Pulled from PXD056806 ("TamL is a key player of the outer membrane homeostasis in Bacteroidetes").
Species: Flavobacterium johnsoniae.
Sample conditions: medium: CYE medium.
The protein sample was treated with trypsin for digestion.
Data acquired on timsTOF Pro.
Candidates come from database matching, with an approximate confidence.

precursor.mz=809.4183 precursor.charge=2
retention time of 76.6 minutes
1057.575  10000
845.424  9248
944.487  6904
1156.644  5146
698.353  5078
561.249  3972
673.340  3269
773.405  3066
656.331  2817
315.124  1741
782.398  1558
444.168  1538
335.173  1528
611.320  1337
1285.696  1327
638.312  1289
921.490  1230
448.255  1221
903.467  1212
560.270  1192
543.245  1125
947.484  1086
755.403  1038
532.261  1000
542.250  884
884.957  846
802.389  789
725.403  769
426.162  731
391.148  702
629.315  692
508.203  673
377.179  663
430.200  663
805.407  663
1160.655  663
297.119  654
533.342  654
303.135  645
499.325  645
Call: ASSSQ[Deamidated]VLVFSYIGMK [likely, 65%]; alternatively ASSSQVLVFSYIGMK selected as M+1 [long shot, 30%]
Assignments (best match):
335.173,y3 +GMK
448.255,y4 +I
611.320,y5 +Y
698.353,y6 +S
845.424,y7 +F
944.487,y8 +V
1057.575,y9 +L
1156.644,y10 +V
1285.696,y11 +Q[Deamidated]
561.249,b6
773.405,b8 +LV
315.124,b4-H2O
444.168,b5-H2O
543.245,b6-H2O
656.331,b7-H2O
755.403,b8-H2O
391.148,SSSQ[Deamidated] internal